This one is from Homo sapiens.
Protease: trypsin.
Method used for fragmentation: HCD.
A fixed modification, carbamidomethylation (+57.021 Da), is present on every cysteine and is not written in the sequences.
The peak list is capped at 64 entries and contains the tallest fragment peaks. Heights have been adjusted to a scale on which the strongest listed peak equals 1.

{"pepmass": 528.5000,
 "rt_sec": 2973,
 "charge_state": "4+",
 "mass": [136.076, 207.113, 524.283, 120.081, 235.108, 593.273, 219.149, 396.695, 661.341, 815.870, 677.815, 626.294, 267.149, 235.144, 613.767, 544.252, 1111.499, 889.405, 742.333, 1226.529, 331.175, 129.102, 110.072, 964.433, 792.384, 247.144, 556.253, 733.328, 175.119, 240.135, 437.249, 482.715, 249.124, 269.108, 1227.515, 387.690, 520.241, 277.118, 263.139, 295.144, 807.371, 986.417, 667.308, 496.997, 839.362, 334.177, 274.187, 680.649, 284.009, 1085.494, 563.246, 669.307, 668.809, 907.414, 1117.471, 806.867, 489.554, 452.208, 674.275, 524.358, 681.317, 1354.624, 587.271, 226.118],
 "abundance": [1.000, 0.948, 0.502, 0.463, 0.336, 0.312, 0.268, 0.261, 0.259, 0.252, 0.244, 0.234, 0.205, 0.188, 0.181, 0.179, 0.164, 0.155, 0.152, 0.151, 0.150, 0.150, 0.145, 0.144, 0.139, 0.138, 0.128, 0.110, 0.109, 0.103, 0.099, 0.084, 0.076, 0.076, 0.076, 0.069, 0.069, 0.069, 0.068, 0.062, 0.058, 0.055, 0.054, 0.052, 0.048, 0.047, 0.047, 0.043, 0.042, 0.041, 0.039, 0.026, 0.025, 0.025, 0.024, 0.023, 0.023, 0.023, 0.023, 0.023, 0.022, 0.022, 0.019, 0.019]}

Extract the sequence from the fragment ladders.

The 4+ precursor ion, m/z 528.5000, has neutral mass 2109.971 Da.

The y series goes from the C-terminus, and its starting value is water plus a proton (19.018):
y1 175.119: +156.101 = R
y2 274.187: +99.068 = V
y3 437.249: +163.062 = Y
y4 524.283: +87.034 = S
y5 661.341: +137.058 = H
y6 792.384: +131.043 = M
y7 907.414: +115.030 = D
y8 964.433: +57.019 = G
y9 1111.499: +147.066 = F
y10 1226.529: +115.030 = D
y11 1354.624: +128.095 = K
Delta mass, final y ion to intact peptide (MH+): 756.35 = a stretch that the mass alone does not identify

The b series goes from the N-terminus, and its starting value is a proton (1.007):
b2 235.108: +234.101 = a gap that may be A + Y, or F + S, or H + P (this step gives no order)
b3 334.177: +99.069 = V

Between the cleavages of b 334.177 and y 1354.624, by the precursor mass: 423.18 = a stretch that the mass alone does not identify

The steps fix <234.101>V<423.18>KDFGDMHSYVR, where a mass stands for residues that they leave open.

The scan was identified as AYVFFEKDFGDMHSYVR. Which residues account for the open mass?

AY weighs 234.100, for the gap of 234.101.
FFE weighs 423.179, for the gap of 423.18.
Whole peptide: calculated 2109.962 Da, measured 2109.971.

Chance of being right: 0.99
Explained peaks: 175.119 y1, 274.187 y2, 437.249 y3, 524.283 y4, 661.341 y5, 331.175 y5++, 792.384 y6, 396.695 y6++, 907.414 y7, 964.433 y8, 482.715 y8++, 1111.499 y9, 556.253 y9++, 1226.529 y10, 613.767 y10++, 1354.624 y11, 677.815 y11++, 452.208 y11+++, 742.333 y12++, 815.870 y13++, 544.252 y13+++, 889.405 y14++, 593.273 y14+++, 626.294 y15+++, 680.649 y16+++, 235.108 b2, 334.177 b3, 387.690 y6-H2O++, 668.809 y11-H2O++, 669.307 y11-NH3++, 733.328 y12-H2O++, 806.867 y13-H2O++, 207.113 a2, 219.149 int VF-CO, 235.144 int YV-CO, 247.144 int VF, 249.124 int FE-CO, 263.139 int YV, 267.149 int FF-CO, 269.108 int MH, 277.118 int FE, 295.144 int FF, 520.241 int FEKD, 110.072 Imm-H, 120.081 Imm-F, 136.076 Imm-Y